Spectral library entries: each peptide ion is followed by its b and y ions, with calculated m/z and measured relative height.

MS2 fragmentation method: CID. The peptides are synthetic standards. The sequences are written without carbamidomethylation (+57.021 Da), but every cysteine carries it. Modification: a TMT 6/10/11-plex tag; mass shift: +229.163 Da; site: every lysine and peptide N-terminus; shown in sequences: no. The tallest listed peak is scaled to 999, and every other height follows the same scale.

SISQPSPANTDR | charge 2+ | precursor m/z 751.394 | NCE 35
290.146 | 20 [y2]
317.202 | 220 [b1]
391.194 | 30 [y3]
429.209 | 20 [y8²⁺]
430.286 | 210 [b2]
505.237 | 40 [y4]
517.318 | 240 [b3]
576.274 | 10 [y5]
645.377 | 729 [b4]
673.326 | 160 [y6]
760.358 | 30 [y7]
829.462 | 340 [b6]
857.411 | 999 [y8]
985.470 | 100 [y9]
997.552 | 100 [b8]
1072.502 | 440 [y10]
1111.594 | 70 [b9]
1185.586 | 150 [y11]
1212.642 | 20 [b10]
1327.669 | 420 [b11]

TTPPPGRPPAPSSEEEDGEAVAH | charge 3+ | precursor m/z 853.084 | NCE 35
326.182 | 10 [y3]
331.218 | 20 [b1]
397.219 | 20 [y4]
414.180 | 10 [y8²⁺]
432.266 | 80 [b2]
468.777 | 60 [b7²⁺]
583.283 | 80 [y6]
601.348 | 100 [b10²⁺]
693.391 | 30 [b12²⁺]
698.310 | 20 [y7]
736.907 | 20 [b13²⁺]
801.428 | 70 [b14²⁺]
811.352 | 20 [y16²⁺]
865.949 | 50 [b15²⁺]
930.470 | 110 [b16²⁺]
936.546 | 20 [b7]
956.396 | 10 [y9]
966.440 | 20 [y19²⁺]
987.984 | 539 [b17²⁺]
1014.966 | 10 [y20²⁺]
1016.495 | 80 [b18²⁺]
1063.493 | 170 [y21²⁺]
1081.016 | 260 [b19²⁺]
1114.017 | 40 [y22²⁺]
1116.535 | 519 [b20²⁺]
1166.069 | 689 [b21²⁺]
1201.689 | 999 [b10]
1621.698 | 10 [y16]

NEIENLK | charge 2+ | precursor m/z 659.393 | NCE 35
344.213 | 253 [b1]
376.276 | 470 [y1]
423.268 | 24 [y5²⁺]
473.256 | 806 [b2]
487.790 | 48 [y6²⁺]
489.360 | 229 [y2]
586.340 | 590 [b3]
603.403 | 999 [y3]
715.382 | 541 [b4]
732.445 | 602 [y4]
829.425 | 313 [b5]
845.529 | 614 [y5]
942.509 | 301 [b6]
974.572 | 253 [y6]

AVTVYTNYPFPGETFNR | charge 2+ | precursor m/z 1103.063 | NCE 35
400.276 | 180 [b2]
436.230 | 10 [y3]
484.235 | 10 [y8²⁺]
501.323 | 260 [b3]
537.278 | 140 [y4]
600.392 | 390 [b4]
614.293 | 20 [y10²⁺]
666.321 | 20 [y5]
671.315 | 20 [y11²⁺]
721.839 | 10 [y12²⁺]
723.342 | 50 [y6]
763.455 | 390 [b5]
803.370 | 60 [y13²⁺]
820.395 | 509 [y7]
864.503 | 200 [b6]
903.428 | 40 [y15²⁺]
952.963 | 20 [y16²⁺]
967.463 | 50 [y8]
978.546 | 320 [b7]
1064.516 | 999 [y9]
1141.609 | 599 [b8]
1227.579 | 300 [y10]
1341.622 | 260 [y11]
1385.730 | 270 [b10]
1442.670 | 400 [y12]
1482.783 | 20 [b11]
1539.804 | 10 [b12]
1605.733 | 529 [y13]
1668.847 | 100 [b13]
1704.802 | 140 [y14]
1769.895 | 20 [b14]
1805.849 | 260 [y15]
1904.918 | 180 [y16]

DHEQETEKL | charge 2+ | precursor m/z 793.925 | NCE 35
345.197 | 350 [b1]
434.704 | 40 [b5²⁺]
482.256 | 220 [b2]
485.227 | 20 [b6²⁺]
489.360 | 270 [y2]
549.749 | 120 [b7²⁺]
611.299 | 300 [b3]
618.402 | 110 [y3]
621.830 | 140 [y8²⁺]
719.450 | 519 [y4]
728.378 | 999 [b8²⁺]
739.357 | 140 [b4]
848.493 | 210 [y5]
868.400 | 280 [b5]
969.448 | 30 [b6]
976.551 | 340 [y6]
1098.490 | 230 [b7]
1105.594 | 160 [y7]
1242.653 | 460 [y8]

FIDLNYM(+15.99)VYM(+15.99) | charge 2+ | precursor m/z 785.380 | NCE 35
329.117 | 519 [y2]
377.239 | 10 [b1]
428.185 | 130 [y3]
490.323 | 50 [b2]
575.220 | 140 [y4]
605.350 | 40 [b3]
718.434 | 100 [b4]
738.284 | 100 [y5]
832.477 | 180 [b5]
852.327 | 60 [y6]
965.411 | 20 [y7]
995.540 | 250 [b6]
1080.438 | 40 [y8]
1142.575 | 340 [b7]
1241.644 | 999 [b8]
1404.707 | 290 [b9]

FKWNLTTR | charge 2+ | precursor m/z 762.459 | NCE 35
276.167 | 90 [y2]
377.239 | 400 [b1]
395.714 | 30 [y6²⁺]
490.298 | 220 [y4]
517.813 | 529 [b4²⁺]
574.343 | 629 [y7²⁺]
604.341 | 310 [y5]
624.879 | 999 [b6²⁺]
675.403 | 869 [b7²⁺]
734.497 | 819 [b2]
790.421 | 440 [y6]
920.576 | 190 [b3]
1034.619 | 370 [b4]
1147.703 | 699 [b5]
1248.750 | 200 [b6]
1349.798 | 539 [b7]

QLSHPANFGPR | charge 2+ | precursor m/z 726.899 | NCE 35
329.193 | 20 [y3]
331.174 | 20 [y6²⁺]
358.229 | 180 [b1]
396.732 | 10 [b5²⁺]
432.250 | 10 [b6²⁺]
448.230 | 20 [y8²⁺]
471.313 | 140 [b2]
476.262 | 30 [y4]
489.272 | 60 [b7²⁺]
491.746 | 20 [y9²⁺]
548.288 | 50 [y10²⁺]
558.345 | 190 [b3]
562.806 | 50 [b8²⁺]
590.305 | 20 [y5]
591.317 | 60 [b9²⁺]
639.843 | 40 [b10²⁺]
661.342 | 80 [y6]
695.404 | 999 [b4]
758.394 | 490 [y7]
792.457 | 30 [b5]
863.494 | 50 [b6]
895.453 | 190 [y8]
977.537 | 40 [b7]
982.485 | 240 [y9]
1095.569 | 260 [y10]
1124.605 | 40 [b8]
1181.626 | 30 [b9]
1278.679 | 60 [b10]

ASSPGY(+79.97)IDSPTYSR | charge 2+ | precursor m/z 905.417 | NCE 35
301.207 | 50 [b1]
388.239 | 60 [b2]
425.214 | 20 [y3]
475.271 | 160 [b3]
526.262 | 10 [y4]
572.324 | 30 [b4]
623.315 | 100 [y5]
629.346 | 20 [b5]
668.284 | 10 [y11²⁺]
710.347 | 999 [y6]
711.800 | 260 [y12²⁺]
825.374 | 60 [y7]
872.375 | 70 [b6]
938.458 | 30 [y8]
985.459 | 40 [b7]
1100.486 | 649 [b8]
1187.518 | 30 [b9]
1238.509 | 60 [y10]
1284.571 | 10 [b10]
1335.562 | 190 [y11]
1422.594 | 30 [y12]
1509.626 | 40 [y13]
1635.714 | 10 [b13]

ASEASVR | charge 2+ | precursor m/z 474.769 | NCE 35
175.119 | 430 [y1]
274.187 | 70 [y2]
281.153 | 20 [y5²⁺]
301.207 | 130 [b1]
324.669 | 30 [y6²⁺]
361.219 | 70 [y3]
388.239 | 110 [b2]
432.257 | 999 [y4]
517.282 | 769 [b3]
561.299 | 90 [y5]
588.319 | 360 [b4]
648.331 | 260 [y6]
675.351 | 709 [b5]
774.419 | 490 [b6]

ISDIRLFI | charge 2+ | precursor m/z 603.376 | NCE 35
343.254 | 30 [b1]
407.753 | 60 [b5²⁺]
430.286 | 20 [b2]
464.295 | 20 [b6²⁺]
537.829 | 60 [b7²⁺]
545.313 | 979 [b3]
548.355 | 90 [y4]
658.397 | 20 [b4]
661.440 | 999 [y5]
863.499 | 50 [y7]

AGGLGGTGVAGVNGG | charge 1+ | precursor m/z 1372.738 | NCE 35
415.250 | 60 [b3]
528.334 | 200 [b4]
585.356 | 150 [b5]
642.377 | 170 [b6]
743.425 | 290 [b7]
788.390 | 10 [y10]
800.446 | 549 [b8]
845.411 | 20 [y11]
899.515 | 999 [b9]
958.495 | 20 [y12]
970.552 | 799 [b10]
1015.517 | 10 [y13]
1027.573 | 789 [b11]
1072.538 | 60 [y14]
1126.642 | 849 [b12]
1240.685 | 659 [b13]
1297.706 | 210 [b14]

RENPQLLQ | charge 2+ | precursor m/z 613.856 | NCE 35
260.160 | 40 [y2]
363.708 | 20 [b4²⁺]
373.245 | 10 [y3]
386.271 | 50 [b1]
427.738 | 330 [b5²⁺]
484.280 | 709 [b6²⁺]
501.303 | 30 [y4]
515.314 | 80 [b2]
540.822 | 999 [b7²⁺]
598.356 | 130 [y5]
629.357 | 130 [b3]
712.399 | 30 [y6]
841.441 | 20 [y7]
854.468 | 70 [b5]
967.552 | 120 [b6]
1080.636 | 130 [b7]

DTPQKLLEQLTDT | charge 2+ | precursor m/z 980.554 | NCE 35
345.197 | 595 [b1]
446.245 | 64 [b2]
571.353 | 64 [b6²⁺]
577.283 | 42 [y5]
627.895 | 85 [b7²⁺]
671.356 | 42 [b4]
692.416 | 170 [b8²⁺]
706.325 | 128 [y6]
756.445 | 383 [b9²⁺]
757.935 | 213 [y11²⁺]
808.459 | 21 [y12²⁺]
812.987 | 531 [b10²⁺]
819.409 | 42 [y7]
863.511 | 361 [b11²⁺]
921.025 | 999 [b12²⁺]
932.494 | 191 [y8]
1028.614 | 106 [b5]
1141.698 | 64 [b6]
1254.782 | 85 [b7]
1289.751 | 64 [y9]
1383.825 | 85 [b8]
1514.863 | 128 [y11]
1615.910 | 829 [y12]